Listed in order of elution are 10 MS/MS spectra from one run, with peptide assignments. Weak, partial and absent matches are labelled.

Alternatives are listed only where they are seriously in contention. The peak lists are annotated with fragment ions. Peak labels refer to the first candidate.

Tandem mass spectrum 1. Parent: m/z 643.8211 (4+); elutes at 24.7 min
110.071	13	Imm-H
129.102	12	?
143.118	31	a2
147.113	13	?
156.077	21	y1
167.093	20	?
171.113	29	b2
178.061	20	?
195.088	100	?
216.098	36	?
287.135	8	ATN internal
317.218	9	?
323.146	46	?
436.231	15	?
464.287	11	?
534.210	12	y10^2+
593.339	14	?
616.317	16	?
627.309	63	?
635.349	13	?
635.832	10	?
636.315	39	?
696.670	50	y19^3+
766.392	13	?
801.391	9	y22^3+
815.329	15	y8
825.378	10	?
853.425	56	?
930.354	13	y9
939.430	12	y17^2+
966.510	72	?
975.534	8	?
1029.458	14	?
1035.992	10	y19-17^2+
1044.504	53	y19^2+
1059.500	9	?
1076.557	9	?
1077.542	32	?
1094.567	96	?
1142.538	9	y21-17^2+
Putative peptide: VATNVPLAFKIDHVHN[Deamidated]NEAGNSSH
Reliability: medium, 80%
Alternatives: something unlisted (very low, 20%)

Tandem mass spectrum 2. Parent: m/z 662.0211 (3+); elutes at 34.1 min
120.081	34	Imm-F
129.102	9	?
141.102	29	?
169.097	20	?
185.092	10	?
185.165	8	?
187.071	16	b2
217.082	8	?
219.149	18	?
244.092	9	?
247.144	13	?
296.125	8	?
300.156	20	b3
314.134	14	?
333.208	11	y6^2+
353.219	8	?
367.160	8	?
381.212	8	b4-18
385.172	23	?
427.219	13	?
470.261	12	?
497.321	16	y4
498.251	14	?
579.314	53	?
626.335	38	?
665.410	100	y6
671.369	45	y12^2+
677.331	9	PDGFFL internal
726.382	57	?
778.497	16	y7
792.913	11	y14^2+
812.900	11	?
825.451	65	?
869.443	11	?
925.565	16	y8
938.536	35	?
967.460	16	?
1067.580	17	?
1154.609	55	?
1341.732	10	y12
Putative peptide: EGLVNEPDGFFLPAPKPR at M+1
Reliability: fairly high, 90%
Mods: none
Molecular formula: C92H139N23O26
Source protein: Fumarate reductase/succinate dehydrogenase flavoprotein domain protein (Celly_2588, F0RIR1)

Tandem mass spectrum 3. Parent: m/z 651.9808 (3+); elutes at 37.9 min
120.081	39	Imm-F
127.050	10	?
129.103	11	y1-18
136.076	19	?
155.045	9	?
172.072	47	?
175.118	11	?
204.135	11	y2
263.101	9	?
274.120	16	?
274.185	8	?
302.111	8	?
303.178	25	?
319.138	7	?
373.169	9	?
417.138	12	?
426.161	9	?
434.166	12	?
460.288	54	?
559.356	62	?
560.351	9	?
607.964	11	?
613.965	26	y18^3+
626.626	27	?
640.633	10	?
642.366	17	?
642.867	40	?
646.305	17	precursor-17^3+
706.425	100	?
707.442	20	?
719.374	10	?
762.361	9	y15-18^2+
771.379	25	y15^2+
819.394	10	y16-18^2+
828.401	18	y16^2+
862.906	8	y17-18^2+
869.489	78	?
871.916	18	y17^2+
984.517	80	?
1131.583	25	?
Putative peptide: NPSNPAVVSEIDGVVSFGK plus a calcium ion in place of two protons (+37.947 Da), site not determined
Reliability: low, 40%
Alternatives: something unlisted (low, 60%)

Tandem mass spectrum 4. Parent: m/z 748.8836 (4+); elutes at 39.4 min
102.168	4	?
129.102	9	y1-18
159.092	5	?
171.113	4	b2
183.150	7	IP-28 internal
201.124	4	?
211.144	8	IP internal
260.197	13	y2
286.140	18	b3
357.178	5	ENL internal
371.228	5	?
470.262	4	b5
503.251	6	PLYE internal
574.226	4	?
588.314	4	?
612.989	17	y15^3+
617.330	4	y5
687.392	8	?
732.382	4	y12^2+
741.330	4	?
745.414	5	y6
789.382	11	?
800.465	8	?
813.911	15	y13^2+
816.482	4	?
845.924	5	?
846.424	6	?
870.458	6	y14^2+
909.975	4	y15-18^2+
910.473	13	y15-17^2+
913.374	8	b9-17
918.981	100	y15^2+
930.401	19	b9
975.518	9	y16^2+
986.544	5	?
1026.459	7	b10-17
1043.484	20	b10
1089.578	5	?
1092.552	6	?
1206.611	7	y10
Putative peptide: LGDLANCENLIPLYEKNFEAKQNDLK
Reliability: fairly high, 90%
Source protein: TPR domain protein (Celly_0800, F0RCF5)

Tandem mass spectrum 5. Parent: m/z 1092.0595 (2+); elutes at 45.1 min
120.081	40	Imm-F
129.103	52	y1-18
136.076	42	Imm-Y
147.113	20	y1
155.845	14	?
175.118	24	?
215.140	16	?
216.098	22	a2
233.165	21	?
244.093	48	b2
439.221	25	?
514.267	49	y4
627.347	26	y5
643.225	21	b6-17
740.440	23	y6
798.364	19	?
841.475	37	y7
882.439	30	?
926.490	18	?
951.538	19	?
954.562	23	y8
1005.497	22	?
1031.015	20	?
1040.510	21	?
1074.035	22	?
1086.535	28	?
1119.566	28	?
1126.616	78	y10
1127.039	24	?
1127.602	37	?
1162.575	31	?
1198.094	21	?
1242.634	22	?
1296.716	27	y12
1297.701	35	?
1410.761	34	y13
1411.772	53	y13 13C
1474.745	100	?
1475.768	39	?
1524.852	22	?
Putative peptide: NESSQNINGLGDITLLGFYK
Reliability: high, 99%
Mods: none
Molecular formula: C96H151N25O33
Precursor error: +6.3 ppm
Source protein: Transporter (Celly_0908, F0RDJ2)
Peptide ends: one end was not made by the enzyme

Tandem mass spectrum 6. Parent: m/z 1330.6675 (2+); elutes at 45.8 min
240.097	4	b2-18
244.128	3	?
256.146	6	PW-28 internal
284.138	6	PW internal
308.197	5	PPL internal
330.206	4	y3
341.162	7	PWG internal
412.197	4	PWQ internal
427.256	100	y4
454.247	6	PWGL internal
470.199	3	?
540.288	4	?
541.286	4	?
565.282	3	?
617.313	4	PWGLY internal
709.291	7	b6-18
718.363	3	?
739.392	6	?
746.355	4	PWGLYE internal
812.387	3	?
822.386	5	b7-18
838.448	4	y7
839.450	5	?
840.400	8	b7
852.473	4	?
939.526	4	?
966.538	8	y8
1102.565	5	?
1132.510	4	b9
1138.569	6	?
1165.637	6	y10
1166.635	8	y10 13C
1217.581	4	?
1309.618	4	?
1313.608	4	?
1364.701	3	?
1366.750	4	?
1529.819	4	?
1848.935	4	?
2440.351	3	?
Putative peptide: EQEPWGLYEYSIAQKPWQPPLT
Reliability: fairly high, 90%
Mods: none
Molecular formula: C126H178N28O36
Precursor error: +9.2 ppm
Source protein: TonB-dependent receptor plug (Celly_2491, F0RI27)
Peptide ends: one end was not made by the enzyme

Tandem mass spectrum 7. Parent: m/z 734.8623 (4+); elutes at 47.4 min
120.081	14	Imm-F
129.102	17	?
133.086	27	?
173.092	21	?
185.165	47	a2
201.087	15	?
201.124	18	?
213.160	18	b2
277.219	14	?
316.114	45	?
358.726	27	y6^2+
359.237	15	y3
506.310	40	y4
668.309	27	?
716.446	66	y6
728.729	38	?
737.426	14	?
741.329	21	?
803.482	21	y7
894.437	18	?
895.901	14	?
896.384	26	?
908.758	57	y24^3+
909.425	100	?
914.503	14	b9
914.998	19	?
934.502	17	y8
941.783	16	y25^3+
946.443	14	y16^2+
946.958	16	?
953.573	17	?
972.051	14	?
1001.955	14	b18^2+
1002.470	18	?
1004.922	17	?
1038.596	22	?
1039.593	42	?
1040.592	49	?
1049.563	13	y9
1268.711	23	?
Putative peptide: LVSAKNETAMLTTFNEVDMSPIFALR plus a calcium ion in place of two protons (+37.947 Da), site not determined
Reliability: low, 40%
Alternatives: something unlisted (low, 60%)

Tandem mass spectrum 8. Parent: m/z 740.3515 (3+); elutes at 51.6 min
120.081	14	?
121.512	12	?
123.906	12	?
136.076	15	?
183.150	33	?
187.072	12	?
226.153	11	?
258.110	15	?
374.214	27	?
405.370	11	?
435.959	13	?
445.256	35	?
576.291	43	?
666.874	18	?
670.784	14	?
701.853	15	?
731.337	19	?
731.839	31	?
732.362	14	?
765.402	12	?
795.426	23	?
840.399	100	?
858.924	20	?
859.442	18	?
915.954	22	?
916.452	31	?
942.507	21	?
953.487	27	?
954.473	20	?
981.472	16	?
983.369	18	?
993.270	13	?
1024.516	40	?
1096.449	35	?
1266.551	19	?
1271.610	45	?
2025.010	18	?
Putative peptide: no confident match

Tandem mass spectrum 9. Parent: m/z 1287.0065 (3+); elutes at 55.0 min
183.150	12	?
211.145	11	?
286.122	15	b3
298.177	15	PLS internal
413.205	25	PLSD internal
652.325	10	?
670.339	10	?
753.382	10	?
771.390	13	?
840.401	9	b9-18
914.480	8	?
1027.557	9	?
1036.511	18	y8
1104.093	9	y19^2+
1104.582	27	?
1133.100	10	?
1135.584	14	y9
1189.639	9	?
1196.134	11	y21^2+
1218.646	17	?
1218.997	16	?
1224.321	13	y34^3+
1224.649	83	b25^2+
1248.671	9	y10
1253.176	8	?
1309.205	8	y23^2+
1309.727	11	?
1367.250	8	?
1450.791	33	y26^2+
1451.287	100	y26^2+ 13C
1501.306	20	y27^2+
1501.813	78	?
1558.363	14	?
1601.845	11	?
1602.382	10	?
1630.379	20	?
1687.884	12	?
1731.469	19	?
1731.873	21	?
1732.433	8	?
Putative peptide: GMPLSDGSITPADILAIKGPSAVQQYLVNEVQEVYR
Reliability: fairly high, 90%
Mods: none
Molecular formula: C171H276N44O55S
Precursor error: +2.7 ppm
Source protein: DNA-directed RNA polymerase subunit beta' (rpoC, F0RA29)
Peptide ends: one end was not made by the enzyme

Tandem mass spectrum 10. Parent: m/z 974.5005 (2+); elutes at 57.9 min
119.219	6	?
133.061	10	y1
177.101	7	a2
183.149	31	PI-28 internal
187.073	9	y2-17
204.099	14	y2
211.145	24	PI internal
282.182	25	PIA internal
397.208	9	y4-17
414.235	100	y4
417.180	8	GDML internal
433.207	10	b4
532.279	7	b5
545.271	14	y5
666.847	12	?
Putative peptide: GFLDVGDMLISLAAMPIAN
Reliability: fairly high, 90%
Mods: none
Molecular formula: C87H142N20O26S2
Precursor error: +1.0 ppm
Source protein: Pyruvate kinase (Celly_1256, F0RGQ5)
Peptide ends: one end was not made by the enzyme

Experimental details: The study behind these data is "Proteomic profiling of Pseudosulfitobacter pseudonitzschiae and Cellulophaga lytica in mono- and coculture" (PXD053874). The study's record names Cellulophaga lytica and Pseudosulfitobacter pseudonitzschiae. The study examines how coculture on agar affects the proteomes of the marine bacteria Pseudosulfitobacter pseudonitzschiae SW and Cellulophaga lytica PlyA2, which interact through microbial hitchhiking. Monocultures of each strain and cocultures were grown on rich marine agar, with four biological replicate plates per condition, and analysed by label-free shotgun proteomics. Conditions of this sample: material: cells from agar colonies; medium: RMAR agar (1.2% agar). Protein digestion was performed with trypsin. The instrument was Orbitrap Exploris 480, and the fragmentation method was HCD.